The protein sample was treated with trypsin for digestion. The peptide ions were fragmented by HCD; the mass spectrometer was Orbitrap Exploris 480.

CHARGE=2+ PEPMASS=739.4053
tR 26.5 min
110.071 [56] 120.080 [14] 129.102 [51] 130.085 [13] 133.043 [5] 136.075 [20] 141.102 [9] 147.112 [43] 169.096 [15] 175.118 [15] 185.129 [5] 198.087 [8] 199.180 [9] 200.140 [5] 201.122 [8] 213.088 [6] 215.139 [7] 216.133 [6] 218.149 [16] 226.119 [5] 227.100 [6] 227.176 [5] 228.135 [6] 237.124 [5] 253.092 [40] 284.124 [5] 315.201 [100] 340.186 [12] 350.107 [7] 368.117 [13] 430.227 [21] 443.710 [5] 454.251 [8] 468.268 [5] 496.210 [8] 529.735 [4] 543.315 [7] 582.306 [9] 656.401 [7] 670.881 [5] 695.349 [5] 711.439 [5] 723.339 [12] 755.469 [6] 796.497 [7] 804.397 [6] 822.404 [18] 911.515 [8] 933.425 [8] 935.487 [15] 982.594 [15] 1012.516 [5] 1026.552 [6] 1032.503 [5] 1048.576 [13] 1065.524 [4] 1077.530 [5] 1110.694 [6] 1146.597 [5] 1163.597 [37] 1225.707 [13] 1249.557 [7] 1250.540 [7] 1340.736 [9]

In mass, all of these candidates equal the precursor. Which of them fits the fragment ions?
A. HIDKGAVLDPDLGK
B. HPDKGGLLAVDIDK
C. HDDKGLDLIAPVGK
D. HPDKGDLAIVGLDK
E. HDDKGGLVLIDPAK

E.

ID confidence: high, 99%
Fragment matches: immonium H = 110.071, y(1)-H2O+ = 129.102, y(1)-NH3+ = 130.085, internal-PA-CO = 141.102, y(1)+ = 147.112, internal-PA = 169.096, internal-LI-CO = 199.180, y(2)-H2O+ = 200.140, y(2)-NH3+ = 201.122, internal-DP = 213.088, y(2)+ = 218.149, internal-LI = 227.176, internal-GGL = 228.135, b(2)+ = 253.092, internal-DPA = 284.124, y(3)+ = 315.201, b(3)-H2O+ = 350.107, b(3)+ = 368.117, y(4)+ = 430.227, b(4)+ = 496.210, y(5)+ = 543.315, b(11)++ = 582.306, y(6)+ = 656.401, y(13)++ = 670.881, a(7)+ = 695.349, b(7)+ = 723.339, y(7)+ = 755.469, b(8)-H2O+ = 804.397, b(8)+ = 822.404, b(9)+ = 935.487, y(10)+ = 982.594, b(10)+ = 1048.576, y(11)+ = 1110.694, b(11)+ = 1163.597, y(12)+ = 1225.707, y(13)+ = 1340.736